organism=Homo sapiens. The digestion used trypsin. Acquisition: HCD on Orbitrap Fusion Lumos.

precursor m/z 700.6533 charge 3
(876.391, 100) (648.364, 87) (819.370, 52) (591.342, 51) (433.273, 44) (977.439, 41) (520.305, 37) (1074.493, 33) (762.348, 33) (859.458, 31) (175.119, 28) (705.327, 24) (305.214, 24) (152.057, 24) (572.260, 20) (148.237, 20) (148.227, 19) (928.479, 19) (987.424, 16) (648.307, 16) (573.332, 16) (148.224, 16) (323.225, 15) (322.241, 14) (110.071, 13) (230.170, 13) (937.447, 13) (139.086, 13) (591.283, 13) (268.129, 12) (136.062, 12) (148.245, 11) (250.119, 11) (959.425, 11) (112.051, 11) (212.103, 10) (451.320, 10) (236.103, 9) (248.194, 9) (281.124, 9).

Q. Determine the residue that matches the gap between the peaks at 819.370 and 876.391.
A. Subtraction gives 57.021, which matches the residue mass of glycine (G) (57.021).

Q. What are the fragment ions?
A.
- y1, 175.119
- PN internal, 212.103
- tag ion, 305.214
- b1, 433.273
- b2, 520.305
- y15-H3PO4(2+), 572.260
- b3-H2O, 573.332
- y7, 591.283
- b3, 591.342
- y8, 648.307
- b4, 648.364
- y9, 705.327
- y10, 762.348
- y11, 819.370
- b6, 859.458
- y12, 876.391
- b7-H3PO4, 928.479
- y13-H2O, 959.425
- y13, 977.439
- y14, 1074.493

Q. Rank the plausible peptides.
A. {"[+304.2071]-QSAGPNS[+79.9663]PTGGGGGGGSGGTR": 0.99}

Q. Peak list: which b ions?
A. b1, b2, b3, b4 and b6.